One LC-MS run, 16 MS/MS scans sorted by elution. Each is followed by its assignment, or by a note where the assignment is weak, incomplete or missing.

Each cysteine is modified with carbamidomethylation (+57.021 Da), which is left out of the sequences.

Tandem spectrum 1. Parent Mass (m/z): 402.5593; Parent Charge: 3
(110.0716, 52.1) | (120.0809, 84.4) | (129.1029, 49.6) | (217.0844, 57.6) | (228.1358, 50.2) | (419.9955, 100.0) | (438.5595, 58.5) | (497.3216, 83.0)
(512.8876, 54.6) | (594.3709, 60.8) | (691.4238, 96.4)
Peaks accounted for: 497.3216 y4, 594.3709 y5 +P, 691.4238 y6 +P, 217.0844 b2 +TD, 129.1029 y1-H2O
Proposed peptide: TDVQAPPPRPK
P(correct): 90%

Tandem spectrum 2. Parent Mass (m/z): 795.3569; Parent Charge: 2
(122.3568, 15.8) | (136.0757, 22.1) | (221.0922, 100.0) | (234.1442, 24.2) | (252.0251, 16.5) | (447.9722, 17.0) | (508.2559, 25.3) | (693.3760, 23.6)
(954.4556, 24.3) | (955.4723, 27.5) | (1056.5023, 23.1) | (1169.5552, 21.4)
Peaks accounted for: 234.1442 y2 +SK, 693.3760 y7, 954.4556 y9 +CT, 1169.5552 y11 +NT, 221.0922 b2 +YG, 136.0757 imm Y
Proposed peptide: YGAENTCTSGTTLSK
P(correct): 90%

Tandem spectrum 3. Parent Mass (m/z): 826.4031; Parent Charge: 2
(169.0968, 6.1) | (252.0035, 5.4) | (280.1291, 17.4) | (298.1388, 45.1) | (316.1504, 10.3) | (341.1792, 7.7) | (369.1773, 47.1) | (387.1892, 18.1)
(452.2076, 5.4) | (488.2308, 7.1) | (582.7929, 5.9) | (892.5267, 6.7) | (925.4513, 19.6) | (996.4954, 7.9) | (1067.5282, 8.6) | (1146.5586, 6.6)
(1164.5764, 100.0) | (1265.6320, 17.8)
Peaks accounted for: 925.4513 y9, 996.4954 y10 +A, 1067.5282 y11 +A, 1164.5764 y12 +P, 582.7929 y12^2, 1265.6320 y13 +T, 316.1504 b3 +[Acetyl]-ATT, 387.1892 b4 +A, 488.2308 b5 +T, 1146.5586 y12-H2O, 298.1388 b3-H2O, 369.1773 b4-H2O, 169.0968 internal-PA
Proposed peptide: [Acetyl]-ATTATPAATSTATTSEK
P(correct): 90%

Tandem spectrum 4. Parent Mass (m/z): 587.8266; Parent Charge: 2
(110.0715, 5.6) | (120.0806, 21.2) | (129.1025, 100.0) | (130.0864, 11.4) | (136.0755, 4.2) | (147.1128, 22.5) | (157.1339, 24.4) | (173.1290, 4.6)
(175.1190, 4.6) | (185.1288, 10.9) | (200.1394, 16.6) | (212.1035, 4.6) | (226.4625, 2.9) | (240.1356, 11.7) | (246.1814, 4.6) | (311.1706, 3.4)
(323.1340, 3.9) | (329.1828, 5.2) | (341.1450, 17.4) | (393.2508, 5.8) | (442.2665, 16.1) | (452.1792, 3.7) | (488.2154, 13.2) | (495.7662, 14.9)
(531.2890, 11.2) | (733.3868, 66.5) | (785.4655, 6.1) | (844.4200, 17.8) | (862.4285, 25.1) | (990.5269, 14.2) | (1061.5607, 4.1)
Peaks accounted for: 147.1128 y1 +K, 246.1814 y2 +V, 393.2508 y3 +F, 733.3868 y6 +PNE, 862.4285 y7 +E, 990.5269 y8 +K, 495.7662 y8^2, 1061.5607 y9 +A, 531.2890 y9^2, 185.1288 b2 +LA, 442.2665 b4 +KE, 129.1025 y1-H2O, 130.0864 y1-NH3, 844.4200 y7-H2O, 157.1339 a2, 200.1394 internal-AK, 212.1035 internal-PN, 311.1706 internal-AKE-H2O, 323.1340 internal-EPN-H2O, 329.1828 internal-AKE, 341.1450 internal-EPN, 488.2154 internal-PNEF, 120.0806 imm F
Proposed peptide: LAKEPNEFVK
P(correct): 99%

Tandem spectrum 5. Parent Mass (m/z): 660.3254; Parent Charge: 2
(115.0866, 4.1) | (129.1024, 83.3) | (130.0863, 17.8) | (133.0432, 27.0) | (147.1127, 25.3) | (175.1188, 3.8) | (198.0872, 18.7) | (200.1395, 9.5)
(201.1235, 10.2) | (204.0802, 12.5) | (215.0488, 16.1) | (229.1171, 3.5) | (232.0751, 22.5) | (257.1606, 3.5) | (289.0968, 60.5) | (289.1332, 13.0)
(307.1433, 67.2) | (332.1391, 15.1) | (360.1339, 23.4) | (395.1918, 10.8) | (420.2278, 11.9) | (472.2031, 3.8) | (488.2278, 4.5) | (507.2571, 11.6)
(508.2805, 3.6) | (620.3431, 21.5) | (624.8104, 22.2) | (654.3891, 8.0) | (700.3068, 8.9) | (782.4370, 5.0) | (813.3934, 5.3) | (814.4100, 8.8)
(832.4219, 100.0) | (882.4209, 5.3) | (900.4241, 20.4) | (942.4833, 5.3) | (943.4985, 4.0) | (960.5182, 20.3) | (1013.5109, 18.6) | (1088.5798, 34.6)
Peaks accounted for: 147.1127 y1 +K, 307.1433 y2 +C, 420.2278 y3 +L, 507.2571 y4 +S, 620.3431 y5 +L, 832.4219 y7 +PD, 960.5182 y8 +K, 1088.5798 y10 +GA, 624.8104 y11^2 +C, 232.0751 b2 +AC, 289.0968 b3 +G, 360.1339 b4 +A, 488.2278 b5 +K, 700.3068 b7 +PD, 813.3934 b8 +L, 900.4241 b9 +S, 1013.5109 b10 +L, 129.1024 y1-H2O, 130.0863 y1-NH3, 289.1332 y2-H2O, 814.4100 y7-H2O, 943.4985 y8-NH3, 882.4209 b9-H2O, 204.0802 a2, 332.1391 a4, 200.1395 internal-AK, 201.1235 internal-LS, 229.1171 internal-DL, 257.1606 internal-GAK, 133.0432 imm C(cam)
Proposed peptide: ACGAKPDLSLCK
P(correct): 99%

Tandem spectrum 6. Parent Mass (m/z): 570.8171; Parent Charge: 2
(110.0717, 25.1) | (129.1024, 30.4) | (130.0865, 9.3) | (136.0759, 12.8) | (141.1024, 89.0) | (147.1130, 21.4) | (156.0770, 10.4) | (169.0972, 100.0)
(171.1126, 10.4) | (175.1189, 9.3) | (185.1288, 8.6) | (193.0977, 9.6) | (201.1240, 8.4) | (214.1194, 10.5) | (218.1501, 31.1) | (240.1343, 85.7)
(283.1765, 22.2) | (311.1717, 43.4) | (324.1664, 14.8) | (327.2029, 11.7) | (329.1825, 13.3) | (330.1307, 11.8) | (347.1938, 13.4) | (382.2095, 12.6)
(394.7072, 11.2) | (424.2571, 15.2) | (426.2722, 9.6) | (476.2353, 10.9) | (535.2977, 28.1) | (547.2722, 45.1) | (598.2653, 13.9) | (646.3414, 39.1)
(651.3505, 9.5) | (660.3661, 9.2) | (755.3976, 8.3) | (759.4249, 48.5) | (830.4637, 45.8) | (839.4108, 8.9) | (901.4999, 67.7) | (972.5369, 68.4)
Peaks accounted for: 147.1130 y1 +K, 218.1501 y2 +A, 347.1938 y3 +E, 476.2353 y4 +E, 547.2722 y5 +A, 327.2029 b3 +NLV, 426.2722 b4 +V, 129.1024 y1-H2O, 130.0865 y1-NH3, 201.1240 y2-NH3, 329.1825 y3-H2O
Proposed peptide: NLVVPAAEEAK
P(correct): 99%

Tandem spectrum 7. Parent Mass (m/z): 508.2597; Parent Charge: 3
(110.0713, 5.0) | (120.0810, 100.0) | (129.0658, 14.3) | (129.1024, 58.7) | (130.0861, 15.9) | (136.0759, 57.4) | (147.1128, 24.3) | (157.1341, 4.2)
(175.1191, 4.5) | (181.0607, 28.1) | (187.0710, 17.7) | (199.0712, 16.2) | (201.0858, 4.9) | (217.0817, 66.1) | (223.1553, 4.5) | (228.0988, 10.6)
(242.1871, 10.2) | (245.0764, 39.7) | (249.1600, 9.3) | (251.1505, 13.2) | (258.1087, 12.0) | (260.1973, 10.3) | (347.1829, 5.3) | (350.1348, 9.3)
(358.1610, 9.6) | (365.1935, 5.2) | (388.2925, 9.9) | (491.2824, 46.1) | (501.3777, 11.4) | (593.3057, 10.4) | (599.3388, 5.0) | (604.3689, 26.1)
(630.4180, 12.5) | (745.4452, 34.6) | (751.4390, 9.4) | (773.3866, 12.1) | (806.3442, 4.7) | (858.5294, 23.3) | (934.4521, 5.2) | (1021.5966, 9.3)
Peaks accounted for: 147.1128 y1 +K, 260.1973 y2 +L, 388.2925 y3 +K, 501.3777 y4 +L, 630.4180 y5 +E, 745.4452 y6 +D, 858.5294 y7 +L, 1021.5966 y8 +Y, 245.0764 b2 +DE, 129.1024 y1-H2O, 130.0861 y1-NH3, 242.1871 y2-H2O, 217.0817 a2, 129.0658 internal-AG, 187.0710 internal-GE, 201.0858 internal-EA, 258.1087 internal-EAG, 350.1348 internal-GEY, 358.1610 internal-LDE, 136.0759 imm Y
Proposed peptide: DEAGEYLDELKLK
P(correct): 99%
Likely also present: MKEIAEAFLGSTVK (3+), giving 491.2824 y5, 604.3689 y6, 751.4390 y7, 773.3866 b7

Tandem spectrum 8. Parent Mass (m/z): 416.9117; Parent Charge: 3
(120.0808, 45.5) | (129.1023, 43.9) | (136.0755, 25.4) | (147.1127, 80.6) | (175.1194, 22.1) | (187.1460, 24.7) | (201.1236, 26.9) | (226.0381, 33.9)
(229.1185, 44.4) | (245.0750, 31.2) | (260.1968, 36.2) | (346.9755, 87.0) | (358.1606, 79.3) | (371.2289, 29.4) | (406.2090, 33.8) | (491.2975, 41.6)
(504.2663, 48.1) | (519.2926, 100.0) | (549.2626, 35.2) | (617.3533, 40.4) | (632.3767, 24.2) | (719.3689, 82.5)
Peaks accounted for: 147.1127 y1 +K, 260.1968 y2 +L, 504.2663 y4 +DE, 617.3533 y5 +L, 406.2090 b4, 519.2926 b5 +I, 632.3767 b6 +I, 129.1023 y1-H2O, 371.2289 y3-H2O, 491.2975 a5, 201.1236 internal-LD-CO, 229.1185 internal-LD, 245.0750 internal-DE, 358.1606 internal-LDE, 136.0755 imm Y
Proposed peptide: KGYGIILDELK
P(correct): 99%

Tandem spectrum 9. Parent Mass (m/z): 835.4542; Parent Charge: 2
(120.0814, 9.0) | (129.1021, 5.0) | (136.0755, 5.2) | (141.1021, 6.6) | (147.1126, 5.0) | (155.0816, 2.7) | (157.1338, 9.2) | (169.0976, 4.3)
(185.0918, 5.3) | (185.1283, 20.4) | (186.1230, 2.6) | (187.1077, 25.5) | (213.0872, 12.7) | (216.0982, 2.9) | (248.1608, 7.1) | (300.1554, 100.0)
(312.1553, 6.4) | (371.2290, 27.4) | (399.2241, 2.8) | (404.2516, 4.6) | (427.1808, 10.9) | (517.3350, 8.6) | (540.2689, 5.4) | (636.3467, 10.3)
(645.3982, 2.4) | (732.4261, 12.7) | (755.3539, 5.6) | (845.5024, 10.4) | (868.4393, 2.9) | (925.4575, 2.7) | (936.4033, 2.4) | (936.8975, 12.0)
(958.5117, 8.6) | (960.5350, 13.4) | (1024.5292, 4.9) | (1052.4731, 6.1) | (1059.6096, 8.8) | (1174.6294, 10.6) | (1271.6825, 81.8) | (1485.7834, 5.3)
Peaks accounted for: 147.1126 y1 +K, 248.1608 y2 +T, 404.2516 y4 +GV, 517.3350 y5 +L, 645.3982 y6 +Q, 732.4261 y7 +S, 845.5024 y8 +L, 960.5350 y9 +D, 1059.6096 y10 +V, 1174.6294 y11 +D, 1271.6825 y12 +P, 636.3467 y12^2, 1485.7834 y14 +DV, 185.1283 b2 +IA, 300.1554 b3 +D, 399.2241 b4 +V, 129.1021 y1-H2O, 157.1338 a2, 371.2290 a4, 185.0918 internal-PD-CO, 213.0872 internal-PD, 216.0982 internal-SQ, 312.1553 internal-DVP, 427.1808 internal-DVPD, 540.2689 internal-PDVDL
Proposed peptide: IADVPDVDLSQLGVTK
P(correct): 99%

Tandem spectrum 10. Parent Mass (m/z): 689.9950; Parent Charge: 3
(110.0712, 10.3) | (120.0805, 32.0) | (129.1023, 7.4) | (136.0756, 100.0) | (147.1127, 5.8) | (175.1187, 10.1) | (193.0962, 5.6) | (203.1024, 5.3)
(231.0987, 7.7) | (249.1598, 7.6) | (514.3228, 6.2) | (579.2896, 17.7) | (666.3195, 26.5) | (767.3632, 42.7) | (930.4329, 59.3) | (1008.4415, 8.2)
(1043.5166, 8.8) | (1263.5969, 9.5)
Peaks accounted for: 175.1187 y1 +R, 579.2896 y4 +FQE, 666.3195 y5 +S, 767.3632 y6 +T, 930.4329 y7 +Y, 1043.5166 y8 +I, 1263.5969 y10 +GY, 231.0987 b2 +TE, 1008.4415 b9-NH3, 203.1024 a2, 120.0805 imm F, 136.0756 imm Y
Proposed peptide: TENSPYLGYIYTSFQER
P(correct): 99%

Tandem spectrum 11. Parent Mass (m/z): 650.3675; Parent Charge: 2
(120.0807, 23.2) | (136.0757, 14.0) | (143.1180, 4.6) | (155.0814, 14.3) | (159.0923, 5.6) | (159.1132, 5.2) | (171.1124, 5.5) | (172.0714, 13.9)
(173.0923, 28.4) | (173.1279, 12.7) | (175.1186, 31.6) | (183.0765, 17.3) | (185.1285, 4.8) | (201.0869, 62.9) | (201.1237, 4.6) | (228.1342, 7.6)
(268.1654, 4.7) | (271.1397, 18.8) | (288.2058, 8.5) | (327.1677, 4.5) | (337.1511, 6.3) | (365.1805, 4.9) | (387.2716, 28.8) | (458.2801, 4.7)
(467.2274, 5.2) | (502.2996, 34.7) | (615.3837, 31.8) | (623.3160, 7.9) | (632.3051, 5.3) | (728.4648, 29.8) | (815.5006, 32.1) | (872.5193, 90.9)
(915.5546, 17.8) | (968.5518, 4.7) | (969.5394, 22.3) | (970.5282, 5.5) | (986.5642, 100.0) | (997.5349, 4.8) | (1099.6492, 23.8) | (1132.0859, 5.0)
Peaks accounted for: 175.1186 y1 +R, 288.2058 y2 +L, 387.2716 y3 +V, 502.2996 y4 +D, 615.3837 y5 +L, 728.4648 y6 +L, 815.5006 y7 +S, 872.5193 y8 +G, 986.5642 y9 +N, 1099.6492 y10 +L, 201.0869 b2 +EA, 968.5518 y9-H2O, 969.5394 y9-NH3, 183.0765 b2-H2O, 467.2274 b5-H2O, 173.0923 a2, 172.0714 internal-NG, 173.1279 internal-SL-CO, 185.1285 internal-AL, 201.1237 internal-SL, 228.1342 internal-LN
Proposed peptide: EALNGSLLDVLR
P(correct): 99%

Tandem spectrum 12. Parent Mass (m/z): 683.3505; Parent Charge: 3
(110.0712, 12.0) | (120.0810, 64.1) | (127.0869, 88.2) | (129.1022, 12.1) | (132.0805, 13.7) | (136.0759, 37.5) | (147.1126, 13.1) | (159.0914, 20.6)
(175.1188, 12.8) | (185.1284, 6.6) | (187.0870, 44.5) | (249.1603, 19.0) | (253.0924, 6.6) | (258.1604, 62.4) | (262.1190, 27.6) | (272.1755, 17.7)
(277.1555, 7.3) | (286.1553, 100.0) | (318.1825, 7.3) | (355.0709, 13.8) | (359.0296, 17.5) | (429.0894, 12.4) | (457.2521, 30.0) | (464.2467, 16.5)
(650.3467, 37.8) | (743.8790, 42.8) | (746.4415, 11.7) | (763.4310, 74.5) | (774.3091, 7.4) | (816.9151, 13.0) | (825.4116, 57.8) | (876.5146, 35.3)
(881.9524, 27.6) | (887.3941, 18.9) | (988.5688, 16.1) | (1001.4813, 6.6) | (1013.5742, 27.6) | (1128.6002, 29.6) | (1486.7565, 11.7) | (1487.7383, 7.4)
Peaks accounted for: 175.1188 y1 +R, 464.2467 y4 +TTS, 650.3467 y6 +SV, 763.4310 y7 +L, 876.5146 y8 +I, 1013.5742 y9 +H, 1128.6002 y10 +D, 1486.7565 y14, 743.8790 y14^2, 825.4116 y15^2 +Y, 881.9524 y16^2 +I, 286.1553 b2 +VW, 258.1604 a2, 249.1603 internal-IY-CO, 253.0924 internal-DH, 277.1555 internal-IY, 110.0712 imm H, 136.0759 imm Y, 159.0914 imm W
Proposed peptide: VWIYSGDVDHILSVTTSR
P(correct): 99%

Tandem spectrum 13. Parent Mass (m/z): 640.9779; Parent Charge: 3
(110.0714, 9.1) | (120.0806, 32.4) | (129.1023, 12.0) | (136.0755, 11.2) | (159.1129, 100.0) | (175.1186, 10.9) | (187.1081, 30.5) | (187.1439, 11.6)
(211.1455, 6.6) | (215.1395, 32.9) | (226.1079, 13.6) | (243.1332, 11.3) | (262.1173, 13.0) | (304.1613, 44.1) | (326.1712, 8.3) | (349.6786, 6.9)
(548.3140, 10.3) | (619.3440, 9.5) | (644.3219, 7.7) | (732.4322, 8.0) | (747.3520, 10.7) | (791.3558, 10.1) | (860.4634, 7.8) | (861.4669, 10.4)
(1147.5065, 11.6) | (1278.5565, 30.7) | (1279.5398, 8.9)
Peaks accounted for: 175.1186 y1 +R, 304.1613 y2 +E, 791.3558 y6, 1147.5065 y9 +ENL, 1278.5565 y10 +M, 187.1081 b2 +SV, 159.1129 a2, 187.1439 internal-TI-CO, 215.1395 internal-TI, 243.1332 internal-LE
Proposed peptide: SVLETIMENLKEDDER
P(correct): 90%

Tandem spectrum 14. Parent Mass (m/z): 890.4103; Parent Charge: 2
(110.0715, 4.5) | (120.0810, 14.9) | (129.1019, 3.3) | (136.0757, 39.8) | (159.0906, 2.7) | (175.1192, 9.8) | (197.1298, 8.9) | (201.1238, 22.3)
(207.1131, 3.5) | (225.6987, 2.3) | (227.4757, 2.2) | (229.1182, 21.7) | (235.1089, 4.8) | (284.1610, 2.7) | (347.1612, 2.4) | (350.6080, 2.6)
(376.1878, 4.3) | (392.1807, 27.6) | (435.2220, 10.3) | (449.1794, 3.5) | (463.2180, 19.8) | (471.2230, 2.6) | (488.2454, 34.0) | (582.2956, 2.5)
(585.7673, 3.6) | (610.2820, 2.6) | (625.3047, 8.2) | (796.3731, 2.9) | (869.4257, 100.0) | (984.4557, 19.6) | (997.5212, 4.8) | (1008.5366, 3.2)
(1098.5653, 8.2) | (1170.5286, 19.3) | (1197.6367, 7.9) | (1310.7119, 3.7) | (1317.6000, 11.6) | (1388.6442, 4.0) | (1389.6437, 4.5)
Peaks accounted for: 175.1192 y1 +R, 488.2454 y4 +PSE, 625.3047 y5 +H, 869.4257 y7 +PF, 435.2220 y7^2, 984.4557 y8 +D, 1170.5286 y9 +W, 585.7673 y9^2, 1317.6000 y10 +F, 1388.6442 y11 +A, 229.1182 b2 +DI, 392.1807 b3 +Y, 463.2180 b4 +A, 610.2820 b5 +F, 796.3731 b6 +W, 1389.6437 b11, 471.2230 y4-NH3, 201.1238 a2, 582.2956 a5, 207.1131 internal-YA-CO, 235.1089 internal-YA, 449.1794 internal-FWD, 110.0715 imm H, 120.0810 imm F, 136.0757 imm Y, 159.0906 imm W
Proposed peptide: DIYAFWDPFHPSER
P(correct): 85%
Could also be: DLYAFWDPFHPSER 15%
Leucine and isoleucine cannot be told apart here.

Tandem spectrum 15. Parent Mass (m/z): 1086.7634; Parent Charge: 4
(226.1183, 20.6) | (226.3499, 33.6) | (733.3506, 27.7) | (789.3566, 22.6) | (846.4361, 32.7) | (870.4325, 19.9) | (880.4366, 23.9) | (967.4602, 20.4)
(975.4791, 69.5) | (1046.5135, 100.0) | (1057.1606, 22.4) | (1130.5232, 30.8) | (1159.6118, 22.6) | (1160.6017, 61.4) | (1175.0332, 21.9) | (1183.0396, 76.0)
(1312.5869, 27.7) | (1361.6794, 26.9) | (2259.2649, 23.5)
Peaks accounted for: 846.4361 y8, 975.4791 y9 +E, 1046.5135 y10 +A, 1159.6118 y11 +I, 1361.6794 y13 +TT, 1183.0396 b22^2
Proposed peptide: CCVDPADTRPTIPLGHGDPSAFPCFLTTTIAEDAISDAVR
P(correct): 60%

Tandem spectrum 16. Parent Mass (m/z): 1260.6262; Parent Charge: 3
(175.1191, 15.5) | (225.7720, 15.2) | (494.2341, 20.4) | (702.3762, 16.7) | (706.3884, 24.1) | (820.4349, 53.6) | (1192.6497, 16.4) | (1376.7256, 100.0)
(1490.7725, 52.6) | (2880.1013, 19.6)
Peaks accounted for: 175.1191 y1 +R, 702.3762 y6, 1192.6497 y10, 1376.7256 y12 +PS, 1490.7725 y13 +N, 494.2341 b5, 706.3884 b7 +VI, 820.4349 b8 +N
Proposed peptide: HEAGVVINPGSATGAYSSITYDVNPSFVLMDIDALR
P(correct): 60%

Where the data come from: organism=Solanum lycopersicum. Stamens ground, lysed in SDT buffer, FASP tryptic digestion, nano-UPLC coupled to Q Exactive Plus orbitrap mass spectrometer. Sample details: strain: Micro-Tom; material: stamens from 10 mm floral buds. Digestion of the proteins employed trypsin.